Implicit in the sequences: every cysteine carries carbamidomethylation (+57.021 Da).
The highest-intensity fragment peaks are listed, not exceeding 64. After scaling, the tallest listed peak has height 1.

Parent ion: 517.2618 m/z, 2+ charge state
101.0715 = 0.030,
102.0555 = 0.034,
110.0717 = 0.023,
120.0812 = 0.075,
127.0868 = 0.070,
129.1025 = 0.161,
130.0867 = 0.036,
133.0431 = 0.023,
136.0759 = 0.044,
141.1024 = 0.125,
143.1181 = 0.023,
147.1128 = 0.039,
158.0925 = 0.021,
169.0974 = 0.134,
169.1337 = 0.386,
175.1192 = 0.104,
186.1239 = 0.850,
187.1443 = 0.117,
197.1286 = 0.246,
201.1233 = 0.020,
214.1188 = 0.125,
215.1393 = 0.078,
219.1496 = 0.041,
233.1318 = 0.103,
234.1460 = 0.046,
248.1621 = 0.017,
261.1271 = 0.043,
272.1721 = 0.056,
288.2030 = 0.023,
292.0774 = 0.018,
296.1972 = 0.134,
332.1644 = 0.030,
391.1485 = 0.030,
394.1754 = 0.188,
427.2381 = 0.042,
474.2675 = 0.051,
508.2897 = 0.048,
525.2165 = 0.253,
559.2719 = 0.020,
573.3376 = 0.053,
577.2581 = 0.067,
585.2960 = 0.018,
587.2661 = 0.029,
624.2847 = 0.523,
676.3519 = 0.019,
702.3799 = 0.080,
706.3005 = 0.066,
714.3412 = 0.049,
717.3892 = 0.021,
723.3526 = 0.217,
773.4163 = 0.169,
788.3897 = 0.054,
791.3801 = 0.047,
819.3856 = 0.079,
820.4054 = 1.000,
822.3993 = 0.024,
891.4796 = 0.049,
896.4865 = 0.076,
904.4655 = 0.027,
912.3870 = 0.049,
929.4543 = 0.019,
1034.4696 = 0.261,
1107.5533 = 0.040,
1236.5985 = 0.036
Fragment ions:
147.11 → y1 +K
234.15 → y2 +S
394.18 → y3 +C
525.22 → y4 +M
624.28 → y5 +V
723.35 → y6 +V
820.41 → y7 +P
214.12 → b2 +NV
129.10 → y1-18
130.09 → y1-17
186.12 → a2
169.13 → VP-28 internal
197.13 → VP internal
292.08 → MC internal
296.20 → VPV internal
391.15 → VMC internal
427.24 → PVVM internal
587.27 → PVVMC internal
133.04 → C(cam) immonium
Candidate: NVPVVMCSK (0.99)
PTMs: only the fixed ones; Formula: C43H76N12O13S2; Theoretical neutral mass: 1032.5096 Da; Neutral mass: 1032.509 Da; Order not shown by the fragments: N1-V2

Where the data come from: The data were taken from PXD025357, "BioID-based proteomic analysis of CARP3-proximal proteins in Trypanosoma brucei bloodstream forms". The sample originates from Trypanosoma brucei. The sample: material: cells; time: bloodstream form. Cleavage enzyme: trypsin. Mass spectrometer used: Q Exactive. Multiply charged fragments may be listed at their singly charged m/z, since the data were charge-deconvoluted.